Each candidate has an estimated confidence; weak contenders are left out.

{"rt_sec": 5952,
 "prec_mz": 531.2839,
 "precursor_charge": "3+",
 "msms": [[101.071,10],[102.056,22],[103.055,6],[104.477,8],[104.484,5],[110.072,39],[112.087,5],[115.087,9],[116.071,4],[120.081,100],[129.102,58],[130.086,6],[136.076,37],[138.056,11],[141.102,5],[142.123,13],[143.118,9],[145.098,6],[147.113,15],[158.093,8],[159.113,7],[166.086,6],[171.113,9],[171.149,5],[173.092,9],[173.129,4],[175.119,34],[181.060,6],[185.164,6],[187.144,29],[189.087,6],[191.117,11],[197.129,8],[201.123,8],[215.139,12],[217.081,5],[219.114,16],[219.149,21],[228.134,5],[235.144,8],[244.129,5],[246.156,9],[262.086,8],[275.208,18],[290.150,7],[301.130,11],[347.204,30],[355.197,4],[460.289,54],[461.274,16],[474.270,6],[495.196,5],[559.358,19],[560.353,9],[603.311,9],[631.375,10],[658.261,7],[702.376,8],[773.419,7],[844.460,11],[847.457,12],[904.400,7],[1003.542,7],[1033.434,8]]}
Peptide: ITLNM(+15.99)GVSEAVADKK
How sure: almost certain
Modified residues: oxidation on M5
Formula: C67H118N18O24S
Theoretical neutral mass: 1590.8287 Da
Error: +0.7 ppm
Share of listed intensity explained: 24%
Cleavages seen: 7 of 14
Protein's organism: Bordetella bronchiseptica
Precursor neutral mass: 1590.830 Da
Residues the ladder does not order: I1-T2, L3-M5, G6-V7, S8-E9, A10-V11, A12-D13
Explained peaks:
ion	m/z
y1-H2O	129.102
a2	187.144
immonium E	102.056
y2	275.208
y4	461.274
y1	147.113
b2	215.139
y8	847.457
y6	631.375
b2-H2O	197.129
y10	1003.542
y1-NH3	130.086
Another precursor seems to contribute: FVYHGANDEVITAR, charge 3, m/z 531.27; its peaks: y1 175.119, y2 246.156, y3 347.204, y4 460.289, y5 559.358, b8 904.400, b9 1033.434

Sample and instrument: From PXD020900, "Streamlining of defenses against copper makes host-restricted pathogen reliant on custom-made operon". Biological source: Bordetella bronchiseptica. Proteins were cut into peptides with trypsin. Instrument used: Q Exactive.